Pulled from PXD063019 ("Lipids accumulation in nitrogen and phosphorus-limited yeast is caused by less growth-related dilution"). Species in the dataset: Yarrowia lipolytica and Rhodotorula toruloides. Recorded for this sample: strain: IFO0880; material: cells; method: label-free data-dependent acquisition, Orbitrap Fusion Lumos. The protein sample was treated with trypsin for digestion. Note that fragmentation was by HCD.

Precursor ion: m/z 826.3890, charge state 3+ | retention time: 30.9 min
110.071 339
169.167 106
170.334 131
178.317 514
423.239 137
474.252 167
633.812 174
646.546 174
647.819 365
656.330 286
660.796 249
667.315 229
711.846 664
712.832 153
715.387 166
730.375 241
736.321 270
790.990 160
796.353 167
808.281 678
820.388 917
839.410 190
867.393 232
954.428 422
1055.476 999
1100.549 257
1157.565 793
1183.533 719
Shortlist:
1. RQPYAVAENAGHQTSAESW[Trp->Kynurenin]GTGR 0.35
Measured neutral mass: 2476.145 Da
Interpreted peaks: 1055.48 -> y10, 820.39 -> precursor-18(3+), 1157.57 -> b11, 1183.53 -> y11, 711.85 -> b13(2+), 954.43 -> y9, 647.82 -> b12(2+), 110.07 -> immonium H, 1100.55 -> b10, 660.80 -> y12(2+), 867.39 -> y8, 667.32 -> y6, 796.35 -> y7, 715.39 -> b6